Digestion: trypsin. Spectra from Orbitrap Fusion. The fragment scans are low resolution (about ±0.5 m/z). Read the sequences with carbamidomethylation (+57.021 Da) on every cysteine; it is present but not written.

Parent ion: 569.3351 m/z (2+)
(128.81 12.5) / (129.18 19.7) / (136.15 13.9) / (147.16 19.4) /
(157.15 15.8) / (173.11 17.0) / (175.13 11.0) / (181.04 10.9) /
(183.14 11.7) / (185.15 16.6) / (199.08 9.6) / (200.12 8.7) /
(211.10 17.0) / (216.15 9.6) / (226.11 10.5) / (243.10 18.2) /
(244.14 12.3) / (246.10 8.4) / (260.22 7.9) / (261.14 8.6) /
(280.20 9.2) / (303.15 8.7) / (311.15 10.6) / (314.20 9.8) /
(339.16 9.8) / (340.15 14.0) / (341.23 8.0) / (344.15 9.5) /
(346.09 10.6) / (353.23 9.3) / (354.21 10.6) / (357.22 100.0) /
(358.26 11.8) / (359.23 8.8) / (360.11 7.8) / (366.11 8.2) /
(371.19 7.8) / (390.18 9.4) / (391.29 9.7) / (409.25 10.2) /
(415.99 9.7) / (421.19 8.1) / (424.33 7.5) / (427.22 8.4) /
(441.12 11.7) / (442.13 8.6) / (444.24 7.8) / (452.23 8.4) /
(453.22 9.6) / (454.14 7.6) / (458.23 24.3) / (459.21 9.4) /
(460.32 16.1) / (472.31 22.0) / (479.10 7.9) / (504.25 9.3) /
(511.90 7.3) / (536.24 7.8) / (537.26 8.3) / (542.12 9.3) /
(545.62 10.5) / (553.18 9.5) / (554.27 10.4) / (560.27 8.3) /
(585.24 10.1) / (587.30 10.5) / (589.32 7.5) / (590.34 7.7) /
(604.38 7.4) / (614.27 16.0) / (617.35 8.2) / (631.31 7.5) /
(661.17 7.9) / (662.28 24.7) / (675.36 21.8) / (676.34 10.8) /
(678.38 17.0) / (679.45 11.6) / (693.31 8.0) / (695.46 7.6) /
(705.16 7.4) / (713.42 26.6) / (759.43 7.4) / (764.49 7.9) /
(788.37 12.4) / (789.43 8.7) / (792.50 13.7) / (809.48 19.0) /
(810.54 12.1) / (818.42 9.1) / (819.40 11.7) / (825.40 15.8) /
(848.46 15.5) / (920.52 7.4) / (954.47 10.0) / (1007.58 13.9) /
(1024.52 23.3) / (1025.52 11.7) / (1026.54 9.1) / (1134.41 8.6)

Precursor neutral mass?
The calculation (m/z − 1.00728) × 2 returns 1136.656 Da.

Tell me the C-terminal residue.
Lysine [K].

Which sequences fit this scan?
1) ISQNQPIPLK (confidence 0.99)

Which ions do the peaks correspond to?
  129.18 y1-H2O
  147.16 y1
  173.11 a2
  183.14 b2-H2O
  260.22 y2
  311.15 b3-H2O
  357.22 y3
  358.26 y3 isotope
  452.23 y4-H2O
  553.18 b5-H2O
  554.27 b5-NH3
  560.27 p-H2O 2+
  695.46 y6
  764.49 b7-NH3
  809.48 y7
  810.54 y7 isotope
  920.52 y8-NH3
  1024.52 y9
  1025.52 y9 isotope

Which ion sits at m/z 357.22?
The signal at m/z 357.22 is annotated y3: the last 3 residues (PLK), charge 1+.

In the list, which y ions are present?
y1, y2, y3, y6, y7 and y9.

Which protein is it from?
5-oxoprolinase (ATP-hydrolyzing) (Tery_1019, Q117C9), residues 62 to 71.

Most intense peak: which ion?
That peak, m/z 357.22, is y3: the last 3 residues (PLK), charge 1+.